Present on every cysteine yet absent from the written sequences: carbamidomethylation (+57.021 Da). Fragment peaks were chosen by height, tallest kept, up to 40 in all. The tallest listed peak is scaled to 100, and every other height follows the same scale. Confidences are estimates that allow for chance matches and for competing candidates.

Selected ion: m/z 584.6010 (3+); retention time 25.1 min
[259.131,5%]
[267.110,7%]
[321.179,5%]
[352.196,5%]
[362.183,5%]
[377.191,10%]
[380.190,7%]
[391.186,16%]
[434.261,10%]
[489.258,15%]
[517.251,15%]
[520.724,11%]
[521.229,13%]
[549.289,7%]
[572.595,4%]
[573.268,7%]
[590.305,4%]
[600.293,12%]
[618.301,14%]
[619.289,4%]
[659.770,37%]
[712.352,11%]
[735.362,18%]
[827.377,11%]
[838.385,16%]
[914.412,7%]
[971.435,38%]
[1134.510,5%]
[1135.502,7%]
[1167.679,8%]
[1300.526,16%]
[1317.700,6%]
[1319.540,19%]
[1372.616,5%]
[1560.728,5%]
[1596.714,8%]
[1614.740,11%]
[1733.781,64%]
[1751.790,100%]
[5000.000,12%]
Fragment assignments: p (1751.790); y9 (971.435); b11^2+ (659.770); b6^2+ (391.186); b7 (838.385); b11-H2O (1300.526); a4 (489.258); b4 (517.251); b5 (618.301); b9^2+ M+1 (521.229); b5-H2O (600.293); y7 (827.377); y6 (712.352); y14 (1614.740); b9^2+ (520.724); y4 (434.261); y14-H2O (1596.714); y8 (914.412); b3 (380.190); b2 (267.110); y5 (549.289); y12 (1372.616); y10 (1134.510); b4^2+ (259.131); y3 (321.179); b3-H2O (362.183); a3 (352.196); a5 (590.305)
Interpretation: HELHTYGSDYDLSSK
Conf.: 99%
Elemental formula: C76H110N20O28; Theoretical neutral mass: 1750.7798 Da; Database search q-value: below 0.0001; Neutral mass: 1750.781 Da; Order taken from the database: S13-K15

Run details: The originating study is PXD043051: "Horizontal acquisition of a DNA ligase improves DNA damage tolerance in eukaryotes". The specimen is from Adineta vaga. The sample: material: whole animal soluble protein extract. Digest: trypsin. MS/MS acquired on timsTOF Pro.